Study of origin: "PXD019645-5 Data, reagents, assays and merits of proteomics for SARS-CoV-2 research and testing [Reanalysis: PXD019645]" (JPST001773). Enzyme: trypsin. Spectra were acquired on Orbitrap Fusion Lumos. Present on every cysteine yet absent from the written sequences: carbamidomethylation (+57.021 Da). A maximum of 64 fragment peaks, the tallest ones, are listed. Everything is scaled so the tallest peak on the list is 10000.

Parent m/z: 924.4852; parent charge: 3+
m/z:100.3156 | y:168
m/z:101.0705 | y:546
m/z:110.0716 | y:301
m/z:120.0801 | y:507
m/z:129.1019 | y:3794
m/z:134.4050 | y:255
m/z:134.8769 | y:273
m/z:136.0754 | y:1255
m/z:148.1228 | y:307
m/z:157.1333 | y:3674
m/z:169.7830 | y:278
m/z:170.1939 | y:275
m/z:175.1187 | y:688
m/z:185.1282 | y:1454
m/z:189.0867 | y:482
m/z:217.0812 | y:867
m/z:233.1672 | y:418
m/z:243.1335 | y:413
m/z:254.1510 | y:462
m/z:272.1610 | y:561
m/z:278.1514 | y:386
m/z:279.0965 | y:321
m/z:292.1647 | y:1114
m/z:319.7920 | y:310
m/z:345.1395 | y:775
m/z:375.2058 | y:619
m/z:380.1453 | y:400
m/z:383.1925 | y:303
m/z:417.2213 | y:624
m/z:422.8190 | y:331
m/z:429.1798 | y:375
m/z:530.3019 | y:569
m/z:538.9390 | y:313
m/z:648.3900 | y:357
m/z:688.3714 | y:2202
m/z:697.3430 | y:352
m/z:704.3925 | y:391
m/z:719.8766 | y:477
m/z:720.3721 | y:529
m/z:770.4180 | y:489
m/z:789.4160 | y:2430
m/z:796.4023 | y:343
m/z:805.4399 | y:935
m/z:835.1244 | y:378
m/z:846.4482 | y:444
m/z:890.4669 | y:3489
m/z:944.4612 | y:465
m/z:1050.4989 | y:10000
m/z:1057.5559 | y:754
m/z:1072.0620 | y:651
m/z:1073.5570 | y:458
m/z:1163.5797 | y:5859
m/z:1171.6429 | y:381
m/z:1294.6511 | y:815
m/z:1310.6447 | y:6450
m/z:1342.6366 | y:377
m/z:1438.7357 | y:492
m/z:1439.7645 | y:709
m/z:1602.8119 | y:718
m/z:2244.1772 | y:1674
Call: AISEQTGKELLYKFICTTSAIQNR (prob. 99%)
Mods: only the fixed ones
Theoretical neutral mass: 2770.4324 Da
Cleavages seen: 14 of 23
Neutral mass: 2770.434 Da
Order not fixed by the main ion series: A1-I2, E4-E9, L11-Y12, S19-A20, Q22-N23
Ion assignments: imm Q 101.0705, imm F 120.0801, imm Y 136.0754, a2 157.1333, y1 175.1187, b2 185.1282, internal-TS 189.0867, internal-SE 217.0812, internal-EL 243.1335, b3-H2O 254.1510, b3 272.1610, internal-YK 292.1647, internal-SEQ 345.1395, b4-H2O 383.1925, y3 417.2213, y4 530.3019, y6 688.3714, y12++ 719.8766, y12++ M+1 720.3721, y7 789.4160, y8 890.4669, b9 944.4612, y9 1050.4989, b10 1057.5559, y10 1163.5797, y11 1310.6447, y12 1438.7357